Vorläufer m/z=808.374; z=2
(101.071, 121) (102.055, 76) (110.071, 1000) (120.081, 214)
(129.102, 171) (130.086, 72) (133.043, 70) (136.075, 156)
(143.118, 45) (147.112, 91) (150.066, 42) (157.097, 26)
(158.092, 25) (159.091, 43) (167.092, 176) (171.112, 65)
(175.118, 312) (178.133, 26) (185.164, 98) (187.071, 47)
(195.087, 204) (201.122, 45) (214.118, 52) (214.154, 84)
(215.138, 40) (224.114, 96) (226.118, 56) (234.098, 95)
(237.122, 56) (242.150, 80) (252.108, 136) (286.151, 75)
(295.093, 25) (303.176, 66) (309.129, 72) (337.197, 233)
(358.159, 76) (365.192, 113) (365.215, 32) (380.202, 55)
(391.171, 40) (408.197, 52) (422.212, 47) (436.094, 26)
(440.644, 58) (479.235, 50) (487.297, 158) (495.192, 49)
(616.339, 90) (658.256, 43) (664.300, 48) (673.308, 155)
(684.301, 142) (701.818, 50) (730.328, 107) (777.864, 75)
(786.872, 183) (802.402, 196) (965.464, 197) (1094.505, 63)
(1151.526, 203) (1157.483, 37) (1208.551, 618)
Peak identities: immonium H at 110.071 | y11 at 1208.551 | y1 at 175.118 | internal GH at 195.087 | y10 at 1151.526 | y8 at 965.464 | y7 at 802.402 | internal GH-CO at 167.092 | a1 at 129.102 | y4 at 487.297 | immonium Y at 136.075 | y12²⁺ at 673.308 | internal GGH at 252.108 | immonium Q at 101.071 | y14²⁺ at 730.328 | y5 at 616.339 | internal LQ-CO at 214.154 | internal LQ at 242.150 | immonium E at 102.055 | y2-NH3 at 286.151 | internal GGHG at 309.129 | y2 at 303.176 | y9 at 1094.505 | a4 at 380.202 | b2 at 214.118 | b4 at 408.197 | y13²⁺ at 701.818 | y12-H2O²⁺ at 664.300 | internal GE at 187.071 | b1 at 157.097 | y1-NH3 at 158.092
Potential peptides:
#1 [Carbamyl]-IGGHGGEYGEEALQR - 0.90
Mods: carbamylation on the N-terminus
Formula: C67H102N22O25
Calculated mass: 1614.7386 Da
Intensity explained: 67%
Bonds covered: 12 of 14
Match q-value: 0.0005
Stretches of unproven order: G9-E10, A12-L13

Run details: Source organism: Rattus norvegicus. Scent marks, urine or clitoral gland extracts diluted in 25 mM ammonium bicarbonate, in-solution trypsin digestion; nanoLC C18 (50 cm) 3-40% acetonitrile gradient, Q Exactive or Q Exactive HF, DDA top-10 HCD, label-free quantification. Recorded for this sample: method: nanoLC-MS/MS, data-dependent acquisition, label-free. Cleavage enzyme: trypsin.